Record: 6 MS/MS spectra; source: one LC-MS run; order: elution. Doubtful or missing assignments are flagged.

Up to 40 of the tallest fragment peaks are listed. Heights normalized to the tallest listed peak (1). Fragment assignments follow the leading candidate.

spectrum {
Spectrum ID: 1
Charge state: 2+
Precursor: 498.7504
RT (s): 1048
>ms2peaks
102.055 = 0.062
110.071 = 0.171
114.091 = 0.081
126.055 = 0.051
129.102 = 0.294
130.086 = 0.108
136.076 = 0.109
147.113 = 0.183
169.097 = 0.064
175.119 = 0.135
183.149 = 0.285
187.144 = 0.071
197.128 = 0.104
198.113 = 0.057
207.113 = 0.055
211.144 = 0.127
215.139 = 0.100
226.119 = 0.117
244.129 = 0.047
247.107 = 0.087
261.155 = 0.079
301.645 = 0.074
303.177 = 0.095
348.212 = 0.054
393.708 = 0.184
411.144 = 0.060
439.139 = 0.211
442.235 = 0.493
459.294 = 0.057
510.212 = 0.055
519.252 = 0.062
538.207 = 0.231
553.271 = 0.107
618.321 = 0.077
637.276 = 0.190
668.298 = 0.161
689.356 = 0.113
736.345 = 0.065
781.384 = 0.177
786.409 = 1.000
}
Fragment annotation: y1 +K 147.113 | y2 +N 261.155 | y4 +VV 459.294 | y6^2+ +HV 348.212 | b4 439.139 | b5 +V 538.207 | b6 +V 637.276 | b7 +V 736.345 | y1-18 129.102 | y1-17 130.086 | y2-17 244.129 | a4 411.144 | a5 510.212 | H immonium 110.071
Candidate: C(pyrocam)SAHVVVNK
Chance of being right: 70%
Lower-ranked matches: other, probability 30%

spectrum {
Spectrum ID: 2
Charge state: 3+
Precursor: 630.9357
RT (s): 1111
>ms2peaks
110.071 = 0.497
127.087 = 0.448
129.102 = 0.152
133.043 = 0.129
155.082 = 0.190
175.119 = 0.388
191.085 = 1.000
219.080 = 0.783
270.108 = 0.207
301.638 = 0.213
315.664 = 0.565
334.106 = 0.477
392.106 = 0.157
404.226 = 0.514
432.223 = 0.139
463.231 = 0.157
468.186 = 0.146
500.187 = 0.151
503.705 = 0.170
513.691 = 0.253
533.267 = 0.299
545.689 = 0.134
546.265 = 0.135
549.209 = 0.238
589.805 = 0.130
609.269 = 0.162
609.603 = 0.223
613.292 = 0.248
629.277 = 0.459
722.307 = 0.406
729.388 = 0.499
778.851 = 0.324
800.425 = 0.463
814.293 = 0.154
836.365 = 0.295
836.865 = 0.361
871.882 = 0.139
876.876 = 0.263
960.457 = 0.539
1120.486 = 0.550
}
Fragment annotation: y1 +R 175.119 | y3 +TQ 404.226 | y4 +E 533.267 | y5^2+ +P 315.664 | y6 +V 729.388 | y7 +A 800.425 | y8 +C(cam) 960.457 | y9 +C(cam) 1120.486 | y10^2+ +H 629.277 | y12^2+ +GE 722.307 | y13^2+ +I 778.851 | y14^2+ +D 836.365 | y15^2+ +A 871.882 | b2 +M(ox)A 219.080 | b3 +D 334.106 | b9^2+ 545.689 | y5-17 613.292 | b2-64 155.082 | b3-64 270.108 | a2 191.085 | p-64^3+ 609.269 | int. C(cam)C(cam)A 392.106 | H immonium 110.071 | C(cam) immonium 133.043 | p-64^3+ isotope 609.603 | y14^2+ isotope 836.865
Candidate: M(ox)ADIGEHC(cam)C(cam)AVPETQR selected as M+1
Chance of being right: 99%

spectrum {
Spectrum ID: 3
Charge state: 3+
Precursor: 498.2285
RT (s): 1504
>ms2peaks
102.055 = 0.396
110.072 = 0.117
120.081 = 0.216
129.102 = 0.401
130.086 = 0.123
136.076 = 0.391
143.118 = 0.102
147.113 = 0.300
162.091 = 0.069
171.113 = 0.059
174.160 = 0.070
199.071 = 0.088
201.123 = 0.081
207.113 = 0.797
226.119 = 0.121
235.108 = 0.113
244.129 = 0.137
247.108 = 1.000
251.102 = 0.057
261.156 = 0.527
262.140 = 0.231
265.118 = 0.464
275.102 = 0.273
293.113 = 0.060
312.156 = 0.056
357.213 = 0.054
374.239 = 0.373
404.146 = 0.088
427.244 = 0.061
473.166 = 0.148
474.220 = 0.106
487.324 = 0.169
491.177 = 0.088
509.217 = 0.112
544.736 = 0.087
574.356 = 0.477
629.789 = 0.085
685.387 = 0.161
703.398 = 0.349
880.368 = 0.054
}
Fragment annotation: y1 +K 147.113 | y2 +D 262.140 | y4 +PD 474.220 | y7 +W(diox)ST 880.368 | y8^2+ +H 509.217 | y9^2+ +A 544.736 | y11^2+ +AV 629.789 | b2 +SF 235.108 | y1-18 129.102 | y1-17 130.086 | y2-18 244.129 | a2 207.113 | H immonium 110.072 | F immonium 120.081
Candidate: SFAVAHW(diox)STPDDK
Chance of being right: 85%
Lower-ranked matches: other, probability 15%

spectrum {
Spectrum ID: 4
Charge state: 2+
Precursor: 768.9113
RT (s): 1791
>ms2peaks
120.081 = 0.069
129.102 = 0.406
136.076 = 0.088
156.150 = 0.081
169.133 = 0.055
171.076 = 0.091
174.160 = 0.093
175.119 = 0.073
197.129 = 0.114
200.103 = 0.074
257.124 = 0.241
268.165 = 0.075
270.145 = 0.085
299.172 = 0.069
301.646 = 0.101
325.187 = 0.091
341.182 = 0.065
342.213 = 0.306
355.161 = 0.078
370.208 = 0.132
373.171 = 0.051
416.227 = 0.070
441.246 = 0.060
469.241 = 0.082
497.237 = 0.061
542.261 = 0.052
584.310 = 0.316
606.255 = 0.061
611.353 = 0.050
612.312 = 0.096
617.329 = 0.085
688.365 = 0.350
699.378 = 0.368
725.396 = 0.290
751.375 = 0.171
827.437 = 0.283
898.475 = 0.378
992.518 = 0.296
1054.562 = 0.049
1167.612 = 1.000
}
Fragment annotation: y1 +R 175.119 | y4 +P(ox)GA 416.227 | y7 +P(ox)GL 699.378 | y9 +GA 827.437 | y10 +A 898.475 | y12 +GV 1054.562 | y13 +P(ox) 1167.612 | y13^2+ 584.310 | b3 +GAA 200.103 | b4 +G 257.124 | b5 +L 370.208 | a5 342.213 | int. P(ox)G 171.076 | int. P(ox)GV 270.145 | int. VAGA 299.172 | int. GLP(ox)G 341.182 | int. P(ox)GVAGA 469.241
Candidate: GAAGLP(ox)GVAGAP(ox)GLP(ox)GAR
Chance of being right: 75%
Lower-ranked matches: other, probability 25%

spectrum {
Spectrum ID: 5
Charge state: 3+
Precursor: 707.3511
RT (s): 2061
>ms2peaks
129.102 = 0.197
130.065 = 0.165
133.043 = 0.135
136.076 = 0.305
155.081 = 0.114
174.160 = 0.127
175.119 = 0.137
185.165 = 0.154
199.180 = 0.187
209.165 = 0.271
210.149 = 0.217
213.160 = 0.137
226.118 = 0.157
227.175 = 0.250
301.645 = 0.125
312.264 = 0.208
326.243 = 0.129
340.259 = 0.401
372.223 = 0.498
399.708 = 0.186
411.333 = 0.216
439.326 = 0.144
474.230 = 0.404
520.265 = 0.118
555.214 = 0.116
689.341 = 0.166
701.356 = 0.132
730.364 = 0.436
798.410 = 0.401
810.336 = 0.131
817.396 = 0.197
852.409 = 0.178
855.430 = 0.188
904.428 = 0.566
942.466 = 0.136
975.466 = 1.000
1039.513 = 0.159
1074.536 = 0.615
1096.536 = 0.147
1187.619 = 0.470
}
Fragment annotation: y1 +R 175.119 | y4 +P(ox)GE 474.230 | y7 +GGI 701.356 | y8 +P 798.410 | y8^2+ 399.708 | y9 +G 855.430 | y10 +S 942.466 | y11 +P 1039.513 | y11^2+ 520.265 | y12 +G 1096.536
Candidate: GEP(ox)GAAGLNGALGPSGPGGIP(ox)GER
Chance of being right: 30%
Lower-ranked matches: other, probability 70%

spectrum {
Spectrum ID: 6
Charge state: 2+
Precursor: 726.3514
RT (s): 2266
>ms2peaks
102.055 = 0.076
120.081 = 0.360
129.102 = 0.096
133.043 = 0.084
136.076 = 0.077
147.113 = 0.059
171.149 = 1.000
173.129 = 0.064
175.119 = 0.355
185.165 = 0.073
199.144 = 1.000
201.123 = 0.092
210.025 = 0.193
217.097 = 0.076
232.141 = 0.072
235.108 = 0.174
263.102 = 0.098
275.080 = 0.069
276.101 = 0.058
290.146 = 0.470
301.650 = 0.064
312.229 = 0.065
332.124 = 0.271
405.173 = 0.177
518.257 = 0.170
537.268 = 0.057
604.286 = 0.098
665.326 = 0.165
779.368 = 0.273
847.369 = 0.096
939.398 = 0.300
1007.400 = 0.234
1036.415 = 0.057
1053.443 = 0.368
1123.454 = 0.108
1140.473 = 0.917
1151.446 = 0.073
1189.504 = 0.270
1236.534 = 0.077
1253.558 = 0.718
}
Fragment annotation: y1 +R 175.119 | y2 +D 290.146 | y3 +D 405.173 | y4 +L 518.257 | y5 +F 665.326 | y6 +N 779.368 | y7 +C(cam) 939.398 | y8 +N 1053.443 | y9 +S 1140.473 | y10 +L 1253.558 | b2 +VV 199.144 | b3 +L 312.229 | y8-17 1036.415 | y9-17 1123.454 | y10-17 1236.534 | a2 171.149 | int. LS-28 173.129 | int. LS 201.123 | int. NC(cam) 275.080 | F immonium 120.081 | C(cam) immonium 133.043
Candidate: VVLSNC(cam)NFLDDR
Chance of being right: 99%

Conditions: The sample analysed here came from Xenopus laevis. Recorded for this sample: material: calvaria bone (frontoparietal); time: stage NF60 (metamorphic tadpole). Protein digestion was performed with trypsin. Acquired on Q Exactive HF-X with HCD.